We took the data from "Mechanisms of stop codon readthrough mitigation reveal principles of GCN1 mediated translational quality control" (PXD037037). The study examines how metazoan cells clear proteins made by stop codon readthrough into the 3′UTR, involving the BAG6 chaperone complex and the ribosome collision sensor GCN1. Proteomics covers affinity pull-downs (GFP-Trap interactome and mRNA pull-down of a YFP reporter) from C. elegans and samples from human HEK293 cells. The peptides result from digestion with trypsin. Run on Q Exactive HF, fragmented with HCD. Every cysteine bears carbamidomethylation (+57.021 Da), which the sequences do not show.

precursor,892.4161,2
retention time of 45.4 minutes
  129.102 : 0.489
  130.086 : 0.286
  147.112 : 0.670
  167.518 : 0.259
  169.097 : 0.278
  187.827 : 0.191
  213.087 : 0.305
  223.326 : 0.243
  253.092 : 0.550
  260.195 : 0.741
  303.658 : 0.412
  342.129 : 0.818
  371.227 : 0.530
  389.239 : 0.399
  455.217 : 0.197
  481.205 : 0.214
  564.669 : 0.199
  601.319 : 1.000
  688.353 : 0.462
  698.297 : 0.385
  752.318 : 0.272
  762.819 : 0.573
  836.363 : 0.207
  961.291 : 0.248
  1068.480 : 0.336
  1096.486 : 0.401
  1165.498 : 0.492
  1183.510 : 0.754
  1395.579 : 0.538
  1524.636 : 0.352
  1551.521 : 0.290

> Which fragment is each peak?
147.112 → y1 +K
260.195 → y2 +L
389.239 → y3 +E
601.319 → y5 +PD
688.353 → y6 +S
253.092 → b2 +HD
481.205 → b4 +LD
752.318 → b6 +RD
1096.486 → b9 +CAL
1183.510 → b10 +S
1395.579 → b12 +PD
698.297 → b12^2+
1524.636 → b13 +E
762.819 → b13^2+
129.102 → y1-18
130.086 → y1-17
371.227 → y3-18
1165.498 → b10-18
1068.480 → a9
213.087 → int PD
342.129 → int PDE

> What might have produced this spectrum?
HDLDRDCALSPDELK 99%

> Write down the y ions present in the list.
y1, y2, y3, y5 and y6.

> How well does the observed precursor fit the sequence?
The calculated m/z comes out at 892.4176, for an error of -1.7 ppm.

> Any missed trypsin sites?
The peptide has 1, after R5.

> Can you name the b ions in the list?
b2, b4, b6, b9, b10, b12 and b13.